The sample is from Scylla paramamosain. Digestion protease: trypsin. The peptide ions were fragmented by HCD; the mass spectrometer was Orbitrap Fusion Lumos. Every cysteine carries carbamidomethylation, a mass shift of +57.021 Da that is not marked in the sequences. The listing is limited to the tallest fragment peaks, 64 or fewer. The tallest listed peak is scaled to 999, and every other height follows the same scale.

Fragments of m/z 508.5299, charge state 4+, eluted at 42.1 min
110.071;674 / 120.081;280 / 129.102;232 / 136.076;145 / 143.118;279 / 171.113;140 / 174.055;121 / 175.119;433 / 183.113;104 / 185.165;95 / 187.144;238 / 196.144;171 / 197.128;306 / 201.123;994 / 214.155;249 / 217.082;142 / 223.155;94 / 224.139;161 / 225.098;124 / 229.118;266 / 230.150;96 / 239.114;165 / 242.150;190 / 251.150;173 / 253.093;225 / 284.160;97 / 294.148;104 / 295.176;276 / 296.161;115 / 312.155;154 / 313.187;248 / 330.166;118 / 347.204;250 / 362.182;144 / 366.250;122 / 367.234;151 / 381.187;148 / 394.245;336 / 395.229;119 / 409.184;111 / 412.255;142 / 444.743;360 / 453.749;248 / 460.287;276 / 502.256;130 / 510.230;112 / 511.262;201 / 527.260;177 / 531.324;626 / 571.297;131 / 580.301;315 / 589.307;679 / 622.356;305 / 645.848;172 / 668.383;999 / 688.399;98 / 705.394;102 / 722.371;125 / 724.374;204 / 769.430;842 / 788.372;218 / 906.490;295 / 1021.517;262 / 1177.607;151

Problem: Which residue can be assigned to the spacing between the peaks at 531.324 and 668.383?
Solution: gap=137.059; residue=histidine (H); residue mass=137.059

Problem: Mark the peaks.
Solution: {"y1 +R": 175.119, "y3 +TA": 347.204, "y4 +I": 460.287, "y5 +A": 531.324, "y6 +H": 668.383, "y7 +T": 769.430, "y8 +H": 906.490, "y8 2+": 453.749, "y9 +D": 1021.517, "y9 2+": 511.262, "y11 +GV": 1177.607, "y11 2+": 589.307, "y12 2+ +L": 645.848, "b2 +QL": 242.150, "b3 +A": 313.187, "b4 +V": 412.255, "y8-H2O 2+": 444.743, "y9-H2O 2+": 502.256, "y11-H2O 2+": 580.301, "b2-H2O": 224.139, "b3-H2O": 295.176, "b3-NH3": 296.161, "b4-H2O": 394.245, "b4-NH3": 395.229, "b6-H2O": 622.356, "a2": 214.155, "internal-AV-CO": 143.118, "internal-AV": 171.113, "internal-LD-CO": 201.123, "internal-DT": 217.082, "internal-DH-CO": 225.098, "internal-LD": 229.118, "internal-HT": 239.114, "internal-DH": 253.093, "internal-LDT-H2O": 312.155, "internal-LDT": 330.166, "internal-GVDH": 409.184, "H immonium": 110.071}

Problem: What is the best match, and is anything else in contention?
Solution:
  QLAVLDTLGVDHTHAITAR - confident, 99%

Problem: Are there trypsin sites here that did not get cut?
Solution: None were missed.

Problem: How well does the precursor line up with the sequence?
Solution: The theoretical value, m/z 508.5300, yields a relative error of -0.2 ppm.